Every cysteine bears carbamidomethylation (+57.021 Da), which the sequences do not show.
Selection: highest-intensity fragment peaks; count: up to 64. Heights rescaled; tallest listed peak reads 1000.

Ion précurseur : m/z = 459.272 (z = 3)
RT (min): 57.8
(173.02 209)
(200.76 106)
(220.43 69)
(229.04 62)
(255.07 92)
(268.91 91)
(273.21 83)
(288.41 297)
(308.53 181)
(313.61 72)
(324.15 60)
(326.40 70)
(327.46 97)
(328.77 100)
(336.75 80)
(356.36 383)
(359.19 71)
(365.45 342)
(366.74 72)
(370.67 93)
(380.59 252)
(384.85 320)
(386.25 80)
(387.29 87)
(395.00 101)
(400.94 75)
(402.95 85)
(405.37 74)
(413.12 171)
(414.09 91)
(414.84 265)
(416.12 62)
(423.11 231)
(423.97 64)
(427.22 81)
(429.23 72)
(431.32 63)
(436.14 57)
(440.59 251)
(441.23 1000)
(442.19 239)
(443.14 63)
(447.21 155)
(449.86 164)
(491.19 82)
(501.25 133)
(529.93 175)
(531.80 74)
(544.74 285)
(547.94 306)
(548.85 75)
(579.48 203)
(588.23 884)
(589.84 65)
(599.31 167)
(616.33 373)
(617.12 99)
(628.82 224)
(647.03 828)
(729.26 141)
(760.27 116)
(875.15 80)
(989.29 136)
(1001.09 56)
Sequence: SILAYVLDNVLR
Certainty: confident, 99%
Other candidates: -
Modifications: none
Molecular formula: C63H106N16O18
Theoretical neutral mass: 1374.7871 Da
Explained intensity: 47%
Bond coverage: 9 of 11
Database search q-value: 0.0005
Protein's organism: Trichococcus patagoniensis
Fragment ions:
(173.02 209) (a2)
(200.76 106) (b2)
(220.43 69) (none)
(229.04 62) (none)
(255.07 92) (none)
(268.91 91) (none)
(273.21 83) (none)
(288.41 297) (none)
(308.53 181) (y5++)
(313.61 72) (none)
(324.15 60) (b6++)
(326.40 70) (none)
(327.46 97) (none)
(328.77 100) (none)
(336.75 80) (none)
(356.36 383) (none)
(359.19 71) (none)
(365.45 342) (y6++)
(366.74 72) (none)
(370.67 93) (none)
(380.59 252) (b7++)
(384.85 320) (b4)
(386.25 80) (none)
(387.29 87) (y3)
(395.00 101) (none)
(400.94 75) (none)
(402.95 85) (none)
(405.37 74) (none)
(413.12 171) (none)
(414.09 91) (none)
(414.84 265) (y7++)
(416.12 62) (none)
(423.11 231) (none)
(423.97 64) (none)
(427.22 81) (none)
(429.23 72) (b8-H2O++)
(431.32 63) (none)
(436.14 57) (none)
(440.59 251) (none)
(441.23 1000) (none)
(442.19 239) (none)
(443.14 63) (none)
(447.21 155) (none)
(449.86 164) (none)
(491.19 82) (none)
(501.25 133) (y4)
(529.93 175) (none)
(531.80 74) (y9++)
(544.74 285) (b10++)
(547.94 306) (b5)
(548.85 75) (b5 M+1)
(579.48 203) (none)
(588.23 884) (y10++)
(589.84 65) (none)
(599.31 167) (none)
(616.33 373) (y5)
(617.12 99) (none)
(628.82 224) (none)
(647.03 828) (b6)
(729.26 141) (y6)
(760.27 116) (b7)
(875.15 80) (b8)
(989.29 136) (b9)
(1001.09 56) (none)

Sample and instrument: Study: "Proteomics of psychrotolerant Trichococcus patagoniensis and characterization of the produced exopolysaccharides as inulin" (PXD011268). The sample analysed here came from Trichococcus patagoniensis. The sample: strain: DSM 18806T; material: cells; treatment: growth at 30 °C; extract: French press lysate, in-gel tryptic digest; fraction: gel slice a. The digesting enzyme was trypsin. Instrument used: LTQ Orbitrap. Fragmentation used: CID. Fragment m/z values are accurate only to about 0.5.